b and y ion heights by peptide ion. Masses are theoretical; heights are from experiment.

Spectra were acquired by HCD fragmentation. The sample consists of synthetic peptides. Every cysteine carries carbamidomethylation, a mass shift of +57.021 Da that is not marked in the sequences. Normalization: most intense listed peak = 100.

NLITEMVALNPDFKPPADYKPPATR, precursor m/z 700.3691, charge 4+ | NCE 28
228.13 [100.0] b2
820.09 [92.1] y22+++
850.44 [88.1] y15++
341.22 [69.7] b3
857.78 [56.6] y23+++
907.47 [44.3] y16++
541.31 [40.1] y5
606.82 [39.5] y11++
699.71 [31.3] y19+++
786.40 [31.2] y21+++
743.39 [31.1] y20+++
666.69 [30.1] y18+++
999.53 [29.5] y18++
964.01 [19.6] y17++
416.74 [19.3] y7++
605.31 [18.6] y16+++
744.40 [18.1] y13++
643.01 [16.5] y17+++
567.30 [16.3] y15+++
442.27 [11.4] b4
1212.64 [11.3] y11
1049.06 [9.6] y19++
271.16 [7.9] y5++
872.45 [7.9] b8
832.47 [7.1] y7
571.31 [6.6] b5
670.87 [6.1] y12++
1115.58 [6.1] y10
801.92 [5.3] y14++
702.35 [4.4] b6
1114.58 [4.0] y20++
801.42 [4.0] b7
444.26 [2.8] y4
1179.10 [2.5] y21++
558.30 [2.2] y10++
276.17 [1.9] y2
335.21 [1.8] y6++
669.40 [1.6] y6
496.61 [1.5] y13+++
842.44 [1.2] b15++
474.25 [1.1] y8++

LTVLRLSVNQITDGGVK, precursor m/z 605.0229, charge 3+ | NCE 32
799.96 [100.0] y15++
576.30 [79.6] y6
850.49 [58.3] y16++
689.38 [47.1] y7
360.22 [38.5] y4
750.43 [34.4] y14++
215.14 [29.4] b2
882.58 [28.3] b8
1124.68 [20.1] b10
996.62 [18.4] b9
783.51 [17.9] b7
931.48 [16.0] y9
475.25 [14.6] y5
147.11 [14.4] y1
817.44 [12.1] y8
693.89 [10.6] y13++
562.84 [7.6] b10++
152.10 [7.0] y3++
583.39 [6.7] b5
498.81 [5.8] b9++
246.18 [5.1] y2
303.20 [3.9] y3
833.98 [3.8] b16++
696.48 [3.5] b6
1030.55 [2.5] y10
392.26 [2.4] b7++
314.21 [1.7] b3

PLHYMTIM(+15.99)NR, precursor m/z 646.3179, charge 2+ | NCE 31
541.25 [100.0] y8++
944.43 [74.2] y7
781.37 [67.4] y6
348.20 [47.2] b3
175.12 [37.0] y1
650.33 [22.3] y5
597.79 [17.0] y9++
511.27 [15.2] b4
1081.49 [8.6] y8
549.28 [4.8] y4
211.14 [4.8] b2
743.35 [4.3] b6

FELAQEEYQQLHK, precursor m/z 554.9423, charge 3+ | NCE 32
277.12 [100.0] b2
1074.52 [47.0] y8
637.31 [46.3] y10++
816.44 [44.2] y6
284.17 [41.4] y2
945.48 [35.0] y7
693.85 [33.9] y11++
653.37 [22.8] y5
525.31 [21.5] y4
601.79 [20.8] y9++
147.11 [17.1] y1
397.26 [17.0] y3
390.20 [13.0] b3
1202.58 [9.4] y9
537.76 [8.9] y8++
408.72 [8.7] y6++
758.38 [8.2] y12++
1273.62 [6.5] y10
461.24 [4.6] b4
473.24 [3.3] y7++
589.30 [3.3] b5
718.34 [3.1] b6
847.38 [2.7] b7

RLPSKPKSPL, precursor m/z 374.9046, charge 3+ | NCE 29
454.28 [100.0] b4
541.33 [80.4] y5
270.19 [57.4] b2
229.15 [46.3] y2
582.37 [38.9] b5
316.19 [35.1] y3
271.17 [33.6] y5++
447.78 [26.3] b8++
404.26 [19.2] b7++
444.28 [8.8] y4
496.31 [5.8] b9++
340.22 [4.8] b6++
132.10 [4.5] y1
291.69 [3.1] b5++
367.25 [2.5] b3
184.13 [2.0] b3++
756.46 [1.4] y7
335.22 [1.1] y6++
679.42 [1.0] b6
807.52 [0.9] b7

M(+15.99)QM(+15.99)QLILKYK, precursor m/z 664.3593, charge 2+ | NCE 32
310.18 [100.0] y2
438.27 [62.8] y3
276.10 [54.3] b2
551.36 [52.5] y4
147.11 [44.4] y1
1052.62 [24.8] y8
905.58 [22.6] y7
777.36 [19.1] b6
551.20 [18.2] b4
777.52 [17.4] y6
423.14 [15.9] b3
890.45 [8.0] b7
590.84 [6.1] y9++
526.81 [5.0] y8++
1181.61 [3.7] b9
1180.68 [2.5] y9
1018.54 [2.3] b8

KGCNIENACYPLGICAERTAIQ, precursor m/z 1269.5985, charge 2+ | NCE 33
1328.70 [100.0] y12
1118.56 [50.0] y10
948.46 [49.6] y8
702.32 [35.5] b6
147.08 [34.6] y1
573.28 [33.6] b5
588.35 [28.8] y5
887.40 [27.9] b8
1210.50 [22.9] b10
1061.54 [20.4] y9
1140.02 [19.2] b20++
1491.76 [17.9] y13
788.43 [17.6] y7
346.15 [17.2] b3
1047.43 [17.1] b9
816.37 [16.7] b7
460.20 [14.6] b4
1196.56 [12.7] b21++
717.39 [11.7] y6
1651.79 [8.8] y14
1231.65 [8.8] y11
1205.55 [7.8] y21++

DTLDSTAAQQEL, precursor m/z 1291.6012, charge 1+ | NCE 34
445.19 [100.0] b4
217.08 [69.5] b2
330.17 [68.9] b3
132.10 [32.0] y1
775.35 [29.4] b8
704.31 [29.2] b7
389.20 [26.0] y3
532.22 [24.4] b5
633.27 [19.3] b6
261.14 [14.8] y2
517.26 [9.7] y4
1031.46 [3.9] b10

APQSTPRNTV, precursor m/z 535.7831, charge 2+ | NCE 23
500.26 [100.0] y9++
586.33 [39.6] y5
774.41 [37.8] y7
902.47 [28.8] y8
451.74 [14.3] y8++
169.10 [13.5] b2
485.24 [12.1] b5
477.24 [11.3] b9++
687.38 [11.3] y6
297.16 [7.5] b3
384.19 [6.8] b4
738.39 [1.8] b7
293.67 [1.3] y5++
219.13 [1.2] y2
489.28 [1.2] y4
852.43 [1.0] b8
999.52 [0.9] y9
118.09 [0.8] y1
953.48 [0.8] b9
426.72 [0.8] b8++
344.19 [0.4] y6++
333.18 [0.4] y3

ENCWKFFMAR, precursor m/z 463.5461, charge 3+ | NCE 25
377.20 [100.0] y3
524.26 [78.9] y4
573.27 [61.7] y8++
671.33 [61.6] y5
246.16 [32.3] y2
493.26 [31.0] y7++
400.22 [29.5] y6++
175.12 [17.4] y1
336.17 [12.2] y5++
630.29 [10.1] y9++
262.64 [9.3] y4++
799.43 [8.0] y6
189.10 [6.7] y3++
404.12 [4.3] b3

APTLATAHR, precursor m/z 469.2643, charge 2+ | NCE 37
555.30 [100.0] y5
769.43 [87.6] y7
668.38 [73.3] y6
484.26 [45.7] y4
175.12 [37.1] y1
169.10 [29.9] b2
270.14 [22.5] b3
383.21 [17.7] y3
312.18 [9.9] y2
433.75 [8.9] y8++
866.48 [6.3] y8
278.15 [2.8] y5++
334.70 [2.3] y6++
242.63 [2.1] y4++
385.22 [2.0] y7++
454.27 [0.8] b5

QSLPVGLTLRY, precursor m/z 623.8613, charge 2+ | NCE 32
918.54 [100.0] y8
722.42 [40.1] y6
459.77 [17.6] y8++
329.18 [14.1] b3
216.10 [13.9] b2
821.49 [13.2] y7
552.31 [10.3] y4
1031.62 [10.3] y9
665.40 [4.3] y5
1118.66 [3.6] y10
516.32 [2.7] y9++
533.32 [2.6] b10++
451.27 [2.5] y3
182.08 [2.0] y1
338.18 [1.4] y2
426.23 [0.4] b4
525.30 [0.3] b5

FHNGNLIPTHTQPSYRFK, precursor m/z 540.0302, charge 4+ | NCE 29
681.35 [100.0] y11++
683.33 [57.3] b6
797.43 [15.6] y6
570.24 [14.7] b5
582.30 [13.6] y9++
454.57 [8.8] y11+++
147.11 [6.9] y1
285.13 [5.8] b2
1026.54 [5.3] y8
632.83 [5.3] y10++
342.17 [4.2] b6++
737.89 [3.9] y12++
925.49 [3.9] y7
796.41 [2.6] b7
700.38 [2.3] y5
399.22 [1.7] y6++
613.35 [1.6] y4
566.29 [1.5] b10++
285.62 [1.4] b5++
492.26 [0.9] y12+++
515.59 [0.7] b14+++
1163.60 [0.7] y9
450.28 [0.7] y3
388.54 [0.7] y9+++

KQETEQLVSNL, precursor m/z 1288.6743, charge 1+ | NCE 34
857.44 [100.0] b7
956.50 [91.7] b8
744.35 [55.3] b6
616.29 [45.6] b5
386.20 [26.1] b3
487.25 [21.4] b4
1043.54 [18.7] b9
257.16 [16.1] b2
1157.58 [15.6] b10
673.39 [3.6] y6
333.18 [3.3] y3
432.25 [2.8] y4
545.33 [2.6] y5
246.14 [2.3] y2